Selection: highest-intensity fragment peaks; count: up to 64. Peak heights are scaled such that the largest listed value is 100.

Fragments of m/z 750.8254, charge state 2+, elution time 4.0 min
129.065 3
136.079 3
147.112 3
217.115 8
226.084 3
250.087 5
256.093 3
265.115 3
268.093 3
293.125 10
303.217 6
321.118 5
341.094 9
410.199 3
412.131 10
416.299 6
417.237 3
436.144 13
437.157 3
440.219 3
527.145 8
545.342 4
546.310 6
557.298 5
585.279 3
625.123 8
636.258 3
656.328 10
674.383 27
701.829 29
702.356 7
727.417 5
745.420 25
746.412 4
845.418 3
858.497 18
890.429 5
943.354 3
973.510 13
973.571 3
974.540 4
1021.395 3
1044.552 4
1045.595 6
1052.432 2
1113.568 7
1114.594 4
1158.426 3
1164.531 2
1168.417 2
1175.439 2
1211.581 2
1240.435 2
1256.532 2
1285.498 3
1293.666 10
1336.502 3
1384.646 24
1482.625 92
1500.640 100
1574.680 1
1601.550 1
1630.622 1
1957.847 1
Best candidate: EC(cam)S(ph)ADLAEELRK
Match confidence: 0.99
Modifications: carbamidomethylation on C2 and phosphorylation on S3
Chemical formula: C57H98N17O26PS
Theoretical neutral mass: 1499.6327 Da
Mass error: +2.3 ppm
Bonds covered: 9 of 11
Measured neutral mass: 1499.636 Da
Order taken from the database: E1-C2, A4-D5
Fragment annotation:
y1: 147.112
y2: 303.217
y3: 416.299
y4: 545.342
y10-H3PO4++: 557.298
b5-H2O: 625.123
y5: 674.383
precursor-H3PO4++: 701.829
y6-H2O: 727.417
y6: 745.420
y7: 858.497
y9: 1044.552
y10-H3PO4: 1113.568
y10: 1211.581
b11-H3PO4: 1256.532
b11-H2O: 1336.502
precursor: 1500.640

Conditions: Recorded for this sample: organism: Physcomitrella patens. Cleavage enzyme: trypsin. The experiment used TripleTOF 5600 as its mass spectrometer.